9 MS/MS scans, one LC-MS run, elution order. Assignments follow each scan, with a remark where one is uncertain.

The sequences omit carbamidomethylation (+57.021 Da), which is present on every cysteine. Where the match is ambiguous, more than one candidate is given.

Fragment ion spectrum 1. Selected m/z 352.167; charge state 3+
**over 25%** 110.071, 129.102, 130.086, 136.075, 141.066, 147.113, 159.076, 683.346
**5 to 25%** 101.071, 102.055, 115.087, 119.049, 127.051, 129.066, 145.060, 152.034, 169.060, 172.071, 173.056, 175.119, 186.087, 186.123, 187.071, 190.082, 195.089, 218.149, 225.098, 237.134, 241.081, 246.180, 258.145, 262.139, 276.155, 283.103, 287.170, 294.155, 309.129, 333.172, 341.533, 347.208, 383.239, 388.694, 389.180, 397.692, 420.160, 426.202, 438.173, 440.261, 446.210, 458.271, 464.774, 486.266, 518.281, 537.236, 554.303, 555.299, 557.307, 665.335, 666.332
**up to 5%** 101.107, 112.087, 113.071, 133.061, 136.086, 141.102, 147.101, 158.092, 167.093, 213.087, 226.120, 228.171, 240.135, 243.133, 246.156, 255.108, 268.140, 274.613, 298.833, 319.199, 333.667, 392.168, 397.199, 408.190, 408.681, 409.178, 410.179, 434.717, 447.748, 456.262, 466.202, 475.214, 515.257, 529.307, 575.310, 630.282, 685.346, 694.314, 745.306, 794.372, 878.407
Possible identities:
1. AN(deam)GQENGHVK (85%)
2. ANGQ(deam)ENGHVK (10%)
Modified residues: deamidation on N2; Matched intensity: 51%; Backbone bonds with an ion: 7 of 9
Fragment assignments (best match): y1 147.113, y2 246.180, y3 383.239, y4 440.261, y5 554.303, y6 683.346, y8++ 434.717, b2 187.071, y1-H2O 129.102, y1-NH3 130.086, y2-H2O 228.171, y6-H2O 665.335, y6-H2O++ 333.172, y6-NH3++ 333.667, y7-NH3 794.372, y7-H2O++ 397.199, y7-NH3++ 397.692, y8-NH3++ 426.202, b2-H2O 169.060, a2 159.076, int. GHV 294.155, int. NGH 309.129, int. ENGH 438.173, immonium Q 101.071, immonium K 101.107, immonium E 102.055, immonium H 110.071

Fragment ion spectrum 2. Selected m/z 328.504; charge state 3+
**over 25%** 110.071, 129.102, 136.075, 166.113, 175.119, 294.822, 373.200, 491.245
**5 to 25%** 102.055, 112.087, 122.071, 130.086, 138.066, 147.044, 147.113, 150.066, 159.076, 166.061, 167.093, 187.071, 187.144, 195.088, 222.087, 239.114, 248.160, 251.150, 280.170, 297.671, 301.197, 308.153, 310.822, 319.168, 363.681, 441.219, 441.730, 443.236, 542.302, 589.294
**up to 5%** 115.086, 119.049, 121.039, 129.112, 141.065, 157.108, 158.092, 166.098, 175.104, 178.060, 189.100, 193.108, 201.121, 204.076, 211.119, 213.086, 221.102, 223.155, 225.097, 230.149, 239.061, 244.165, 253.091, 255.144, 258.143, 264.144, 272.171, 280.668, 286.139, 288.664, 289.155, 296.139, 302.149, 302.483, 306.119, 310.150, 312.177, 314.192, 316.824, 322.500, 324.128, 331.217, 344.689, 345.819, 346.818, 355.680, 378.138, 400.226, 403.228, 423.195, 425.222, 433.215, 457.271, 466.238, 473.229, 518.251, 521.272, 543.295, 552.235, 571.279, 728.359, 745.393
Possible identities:
1. THGEVERR (99%)
Modified residues: none; Matched intensity: 51%; Backbone bonds with an ion: 6 of 7; Organism: Homo sapiens
Fragment assignments: y1 175.119, y2 331.217, y2++ 166.113, y4++ 280.170, y5++ 344.689, y6 745.393, y6++ 373.200, y7++ 441.730, y7+++ 294.822, b2 239.114, y1-H2O 157.108, y1-NH3 158.092, y2-NH3 314.192, y3-NH3 443.236, y4-NH3 542.302, y7-NH3++ 433.215, b2-H2O 221.102, a2 211.119, prec-H2O+++ 322.500, int. GEV 286.139, int. HGE-H2O 306.119, int. HGE 324.128, int. HGEV 423.195, immonium E 102.055, immonium H 110.071, immonium R-NH3 112.087, immonium R 129.112

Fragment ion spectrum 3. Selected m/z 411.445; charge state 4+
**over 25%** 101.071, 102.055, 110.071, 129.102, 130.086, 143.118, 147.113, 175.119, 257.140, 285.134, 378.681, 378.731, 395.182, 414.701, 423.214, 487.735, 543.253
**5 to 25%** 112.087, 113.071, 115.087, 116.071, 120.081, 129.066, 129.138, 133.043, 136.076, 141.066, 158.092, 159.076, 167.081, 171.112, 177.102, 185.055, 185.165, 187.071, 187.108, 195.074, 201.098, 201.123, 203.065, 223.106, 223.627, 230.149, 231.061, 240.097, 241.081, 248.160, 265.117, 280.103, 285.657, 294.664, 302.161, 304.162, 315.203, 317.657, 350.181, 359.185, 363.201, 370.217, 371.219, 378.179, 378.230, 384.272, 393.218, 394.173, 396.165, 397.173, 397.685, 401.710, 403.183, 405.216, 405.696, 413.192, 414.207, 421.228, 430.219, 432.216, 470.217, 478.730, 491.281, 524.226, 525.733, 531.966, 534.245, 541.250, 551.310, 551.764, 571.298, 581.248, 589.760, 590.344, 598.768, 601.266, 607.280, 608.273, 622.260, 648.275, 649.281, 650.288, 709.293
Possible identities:
1. HFQQQEQERQER (99%)
Modified residues: none; Matched intensity: 45%; Backbone bonds with an ion: 10 of 11; Organism: Homo sapiens
Fragment assignments: y1 175.119, y2 304.162, y3 432.216, y4++ 294.664, y5++ 359.185, y6++ 423.214, y7++ 487.735, y8++ 551.764, b2 285.134, b3 413.192, b4 541.250, y1-NH3 158.092, y3-H2O 414.207, y4-NH3 571.298, y4-H2O++ 285.657, y5-H2O++ 350.181, y6-NH3++ 414.701, y7-H2O++ 478.730, y8-NH3++ 543.253, y9-NH3++ 607.280, b3-H2O 395.182, b3-NH3 396.165, b4-NH3 524.226, a2 257.140, immonium Q 101.071, immonium E 102.055, immonium H 110.071, immonium R-NH3 112.087, immonium F 120.081

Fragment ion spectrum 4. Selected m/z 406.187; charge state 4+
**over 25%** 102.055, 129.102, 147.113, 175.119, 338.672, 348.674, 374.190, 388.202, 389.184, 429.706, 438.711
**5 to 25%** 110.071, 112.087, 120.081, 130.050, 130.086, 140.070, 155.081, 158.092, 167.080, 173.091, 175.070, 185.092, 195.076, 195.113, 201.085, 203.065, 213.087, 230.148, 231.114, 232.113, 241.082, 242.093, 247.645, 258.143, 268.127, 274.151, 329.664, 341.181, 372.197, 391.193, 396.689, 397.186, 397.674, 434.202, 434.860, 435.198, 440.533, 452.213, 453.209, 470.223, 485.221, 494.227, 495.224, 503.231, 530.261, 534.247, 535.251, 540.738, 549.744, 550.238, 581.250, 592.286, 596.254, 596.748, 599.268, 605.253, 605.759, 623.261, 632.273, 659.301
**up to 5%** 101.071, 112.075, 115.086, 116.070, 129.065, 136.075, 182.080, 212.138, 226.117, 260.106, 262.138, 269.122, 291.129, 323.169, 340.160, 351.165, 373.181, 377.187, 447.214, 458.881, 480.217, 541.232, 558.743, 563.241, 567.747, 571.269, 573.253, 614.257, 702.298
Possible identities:
1. ETKEEEEAERSER (99%)
Modified residues: none; Matched intensity: 43%; Backbone bonds with an ion: 8 of 12; Organism: Homo sapiens
Fragment assignments: y1 175.119, y3 391.193, y4++ 274.151, y5++ 338.672, y5+++ 226.117, y6++ 374.190, y7++ 438.711, y8++ 503.231, y10++ 632.273, y1-NH3 158.092, y3-H2O 373.181, y5-H2O++ 329.664, y7-H2O++ 429.706, y8-H2O++ 494.227, y9-H2O++ 558.743, b2-H2O 213.087, b3-H2O 341.181, b4-H2O 470.223, b5-H2O 599.268, a1 102.055, int. EA-CO 173.091, int. EA 201.085, int. TK-H2O 212.138, int. TK 230.148, int. KE 258.143, immonium R-NH3 112.087

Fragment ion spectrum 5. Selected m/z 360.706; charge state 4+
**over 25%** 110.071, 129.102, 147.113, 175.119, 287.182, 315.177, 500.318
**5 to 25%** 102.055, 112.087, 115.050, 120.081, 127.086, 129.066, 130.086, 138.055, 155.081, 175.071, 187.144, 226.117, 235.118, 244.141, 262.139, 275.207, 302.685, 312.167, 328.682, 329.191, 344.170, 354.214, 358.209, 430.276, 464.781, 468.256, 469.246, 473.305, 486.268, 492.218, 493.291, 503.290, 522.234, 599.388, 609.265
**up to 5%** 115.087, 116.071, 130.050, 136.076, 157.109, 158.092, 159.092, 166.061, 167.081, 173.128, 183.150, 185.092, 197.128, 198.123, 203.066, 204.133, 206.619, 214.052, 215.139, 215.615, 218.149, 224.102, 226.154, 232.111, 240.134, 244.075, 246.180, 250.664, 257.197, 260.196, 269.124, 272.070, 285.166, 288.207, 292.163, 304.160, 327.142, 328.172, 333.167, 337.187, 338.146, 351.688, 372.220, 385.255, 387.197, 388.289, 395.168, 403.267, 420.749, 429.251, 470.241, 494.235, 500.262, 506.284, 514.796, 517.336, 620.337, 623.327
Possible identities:
1. (carb)-RSAPGGGSKVPQKK (95%)
Modified residues: carbamylation on the N-terminus; Matched intensity: 32%; Backbone bonds with an ion: 7 of 13; Organism: Homo sapiens
Fragment assignments: y1 147.113, y2 275.207, y3 403.267, y4 500.318, y4++ 250.664, y5 599.388, y9++ 464.781, y10++ 493.291, y1-H2O 129.102, y1-NH3 130.086, y2-H2O 257.197, y3-H2O 385.255, int. APG 226.117, int. PGGG 269.124, int. PQK 354.214, int. GSKV 372.220, immonium R-NH3 112.087

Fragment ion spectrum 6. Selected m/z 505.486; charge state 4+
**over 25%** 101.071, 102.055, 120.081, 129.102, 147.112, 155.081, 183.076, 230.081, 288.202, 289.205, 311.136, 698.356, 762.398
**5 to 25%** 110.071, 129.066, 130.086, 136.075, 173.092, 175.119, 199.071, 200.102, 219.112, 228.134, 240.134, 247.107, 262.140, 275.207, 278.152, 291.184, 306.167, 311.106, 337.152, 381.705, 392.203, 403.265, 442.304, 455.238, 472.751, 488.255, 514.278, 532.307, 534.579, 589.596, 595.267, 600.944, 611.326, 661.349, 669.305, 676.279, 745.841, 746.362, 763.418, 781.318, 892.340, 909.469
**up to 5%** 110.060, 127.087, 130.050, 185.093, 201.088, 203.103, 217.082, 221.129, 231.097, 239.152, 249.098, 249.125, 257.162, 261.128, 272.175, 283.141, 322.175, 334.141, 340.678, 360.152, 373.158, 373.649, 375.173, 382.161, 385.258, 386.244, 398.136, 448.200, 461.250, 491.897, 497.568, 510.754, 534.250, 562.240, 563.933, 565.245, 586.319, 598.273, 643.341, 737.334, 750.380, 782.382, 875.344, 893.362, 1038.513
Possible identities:
1. EAQAQHNNSEFTEEQKK picked at isotope +1 (90%)
Modified residues: none; Matched intensity: 37%; Backbone bonds with an ion: 11 of 16; Organism: Homo sapiens
Fragment assignments: y1 147.112, y2 275.207, y3 403.265, y4 532.307, y5 661.349, y6 762.398, y6++ 381.705, y7 909.469, y7++ 455.238, y8 1038.513, y12++ 745.841, y12+++ 497.568, y14+++ 563.933, b2 201.088, y1-H2O 129.102, y1-NH3 130.086, y3-H2O 385.258, y3-NH3 386.244, y5-H2O 643.341, y5-H2O++ 322.175, y8-H2O++ 510.754, y12-NH3++ 737.334, b2-H2O 183.076, b3-H2O 311.136, a1 102.055, a2 173.092, immonium Q 101.071, immonium H 110.071, immonium F 120.081

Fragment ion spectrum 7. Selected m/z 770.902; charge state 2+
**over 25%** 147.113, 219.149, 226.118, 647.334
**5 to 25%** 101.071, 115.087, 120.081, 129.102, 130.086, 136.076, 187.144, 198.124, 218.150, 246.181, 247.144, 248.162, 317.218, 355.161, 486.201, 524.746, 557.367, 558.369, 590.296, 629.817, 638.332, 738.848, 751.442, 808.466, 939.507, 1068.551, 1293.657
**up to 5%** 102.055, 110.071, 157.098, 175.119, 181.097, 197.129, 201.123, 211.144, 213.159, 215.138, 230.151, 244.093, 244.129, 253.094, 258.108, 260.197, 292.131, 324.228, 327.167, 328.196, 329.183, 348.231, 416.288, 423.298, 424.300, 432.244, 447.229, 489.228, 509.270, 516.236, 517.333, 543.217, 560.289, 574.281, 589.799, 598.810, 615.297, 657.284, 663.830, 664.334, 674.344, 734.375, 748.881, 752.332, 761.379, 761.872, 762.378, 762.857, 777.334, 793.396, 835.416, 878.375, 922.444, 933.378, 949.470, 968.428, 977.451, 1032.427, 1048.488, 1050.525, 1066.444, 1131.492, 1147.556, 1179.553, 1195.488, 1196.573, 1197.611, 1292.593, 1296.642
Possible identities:
1. FVPQEMGPHTVAVK picked at isotope +1 (90%)
Modified residues: none; Matched intensity: 63%; Backbone bonds with an ion: 11 of 13; Organism: Homo sapiens
Fragment assignments: y1 147.113, y2 246.181, y3 317.218, y4 416.288, y5 517.333, y7 751.442, y8 808.466, y9 939.507, y10 1068.551, y11++ 598.810, y12 1293.657, y12++ 647.334, b2 247.144, y1-H2O 129.102, y1-NH3 130.086, y11-H2O++ 589.799, y11-NH3++ 590.296, y12-H2O++ 638.332, a2 219.149, int. VP 197.129, int. PQ-CO 198.124, int. TV 201.123, int. PQ 226.118, int. QE 258.108, int. PQE 355.161, int. PQEM 486.201, immonium Q 101.071, immonium E 102.055, immonium H 110.071, immonium F 120.081

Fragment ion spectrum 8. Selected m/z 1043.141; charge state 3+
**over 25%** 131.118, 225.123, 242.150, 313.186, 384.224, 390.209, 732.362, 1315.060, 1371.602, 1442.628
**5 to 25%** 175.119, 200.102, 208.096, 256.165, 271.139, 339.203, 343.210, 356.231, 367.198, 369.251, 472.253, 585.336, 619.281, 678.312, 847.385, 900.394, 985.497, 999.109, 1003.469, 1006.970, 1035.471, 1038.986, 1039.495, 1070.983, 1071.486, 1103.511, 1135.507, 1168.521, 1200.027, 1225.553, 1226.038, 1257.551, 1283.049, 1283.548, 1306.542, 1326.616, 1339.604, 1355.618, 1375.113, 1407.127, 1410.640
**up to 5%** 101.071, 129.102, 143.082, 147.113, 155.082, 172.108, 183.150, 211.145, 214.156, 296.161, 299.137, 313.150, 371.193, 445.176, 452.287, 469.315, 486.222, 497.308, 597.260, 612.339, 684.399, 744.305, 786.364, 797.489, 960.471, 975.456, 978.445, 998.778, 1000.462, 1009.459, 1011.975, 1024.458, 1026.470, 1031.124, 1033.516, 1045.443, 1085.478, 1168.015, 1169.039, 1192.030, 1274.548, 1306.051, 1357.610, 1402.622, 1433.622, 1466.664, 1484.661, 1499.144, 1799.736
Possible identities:
1. LQAALDDEEAGGRPAMEPGN(deam)GSLDLGGDSAGR (55%)
2. LQAALDDEEAGGRPAMEPGNGSLDLGGDSAGR picked at isotope +1 (35%)
Organism: Homo sapiens
Fragment assignments (best match): y1 175.119, y4 390.209, y7 619.281, y8 732.362, y9 847.385, y10 960.471, b2 242.150, b3 313.186, b4 384.224, b5 497.308, b6 612.339, b13 1326.616, y15-H2O 1355.618, y15-H2O++ 678.312, y16-H2O 1484.661, y25-H2O++ 1192.030, y31-NH3++ 1499.144, b2-NH3 225.123, b3-NH3 296.161, b4-NH3 367.198, a2 214.156, a4 356.231, a5 469.315, int. AAL 256.165, int. QAA 271.139, int. AALD 371.193, immonium Q 101.071

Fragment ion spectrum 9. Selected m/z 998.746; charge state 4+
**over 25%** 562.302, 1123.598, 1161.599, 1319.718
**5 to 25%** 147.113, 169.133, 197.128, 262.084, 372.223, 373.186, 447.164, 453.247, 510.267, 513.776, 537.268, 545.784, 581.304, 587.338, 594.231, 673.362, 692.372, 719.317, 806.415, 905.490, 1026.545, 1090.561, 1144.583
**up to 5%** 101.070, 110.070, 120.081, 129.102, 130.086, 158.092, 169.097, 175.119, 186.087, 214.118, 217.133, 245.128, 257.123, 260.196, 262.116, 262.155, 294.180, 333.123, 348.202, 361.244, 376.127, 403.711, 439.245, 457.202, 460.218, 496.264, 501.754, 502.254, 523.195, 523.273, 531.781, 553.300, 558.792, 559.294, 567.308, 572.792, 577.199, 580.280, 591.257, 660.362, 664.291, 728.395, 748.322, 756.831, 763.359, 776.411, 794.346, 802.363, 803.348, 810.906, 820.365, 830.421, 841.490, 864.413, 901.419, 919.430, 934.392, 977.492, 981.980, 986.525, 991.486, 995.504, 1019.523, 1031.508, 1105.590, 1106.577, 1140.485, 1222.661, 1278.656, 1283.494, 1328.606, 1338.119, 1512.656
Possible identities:
1. PLHSSGINVNAAPFQSM(ox)QTVFNMNAPVPPVNEPETLK (45%)
2. PLHSSGINVNAAPFQSMQTVFNM(ox)NAPVPPVNEPETLK (45%)
Organism: Homo sapiens
Fragment assignments (best match): y1 147.113, y2 260.196, y3 361.244, y5 587.338, y7 830.421, y9 1026.545, y9++ 513.776, y10 1123.598, y10++ 562.302, y11 1222.661, y12 1319.718, y12++ 660.362, b3 348.202, b7 692.372, b8 806.415, b8++ 403.711, b9 905.490, b9++ 453.247, b10 1019.523, b10++ 510.267, b11 1090.561, b11++ 545.784, b12 1161.599, b12++ 581.304, b16++ 810.906, y1-H2O 129.102, y1-NH3 130.086, y10-H2O 1105.590, y10-NH3 1106.577, y10-H2O++ 553.300, b10-NH3++ 501.754, b11-NH3++ 537.268, b12-NH3++ 572.792, b25-NH3++ 1328.606, int. NA-CO 158.092, int. AP 169.097, int. PV-CO 169.133, int. NA 186.087, int. PV 197.128, int. NV 214.118, int. PF-CO 217.133, int. PF 245.128, int. NAA 257.123, int. FN 262.116, int. PVP 294.180, int. PFQ 373.186, int. PFQS 460.218, immonium Q 101.070, immonium H 110.070, immonium F 120.081, b10-NH3++ 13C 502.254

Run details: The sample material stems from Homo sapiens. Sample conditions: material: cell line; strain: TYKNUCP. Proteins were subjected to digestion with trypsin. The data were collected using HCD fragmentation.